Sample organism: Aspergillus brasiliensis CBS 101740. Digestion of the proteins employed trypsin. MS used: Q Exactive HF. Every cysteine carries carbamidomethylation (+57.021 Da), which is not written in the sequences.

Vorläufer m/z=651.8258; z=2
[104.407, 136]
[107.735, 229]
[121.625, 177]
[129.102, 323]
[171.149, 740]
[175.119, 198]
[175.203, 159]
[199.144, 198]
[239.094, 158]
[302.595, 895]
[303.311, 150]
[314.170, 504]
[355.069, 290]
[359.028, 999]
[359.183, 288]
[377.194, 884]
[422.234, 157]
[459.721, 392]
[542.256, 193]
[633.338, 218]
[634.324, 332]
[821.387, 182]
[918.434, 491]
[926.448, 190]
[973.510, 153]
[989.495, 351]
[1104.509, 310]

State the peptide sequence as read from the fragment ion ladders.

The 2+ precursor ion, m/z 651.8258, has neutral mass 1301.637 Da.

Reading the y ions from the C-terminus, with water plus a proton (19.018) as the start:
y1 175.119: +156.101 = R
y? 377.194: +202.075 = a gap, perhaps A + M, or D + S
y? 821.387: +444.193 = an unresolved gap
y? 918.434: +97.047 = P
y? 1104.509: +186.075 = a gap, perhaps W, or A + D, or E + G
From the final y ion to the full peptide (MH+): 198.14 = maybe V + V

The b-ion series, read from the N-terminus, with a start of 1.007 (one proton):
b2 199.144: +198.137 = maybe V + V
b3 314.170: +115.026 = D
b? 926.448: +612.278 = an unresolved gap
Difference between MH+ less water and the last b ion: 358.19 = an unresolved gap

From b 314.170, y 918.434 and the neutral mass: 71.05 = A

Partial sequence: <gap 198.137>DAP<gap 444.193><gap 202.075>R.

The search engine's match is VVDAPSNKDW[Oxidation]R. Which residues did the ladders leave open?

198.137 Da is VV, whose residues add up to 198.137.
444.193 Da is SNKD, whose residues add up to 444.197.
202.075 Da is W[Oxidation], whose residues add up to 202.074.
The peptide's calculated mass is 1301.636 Da.

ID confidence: 90%
Matched peaks: y1 175.119, y2 377.194, y6 821.387, y7 918.434, y7²⁺ 459.721, y8 989.495, y9 1104.509, b2 199.144, b3 314.170, b9 926.448, y2-H2O 359.183, a2 171.149, int(PSNKD) 542.256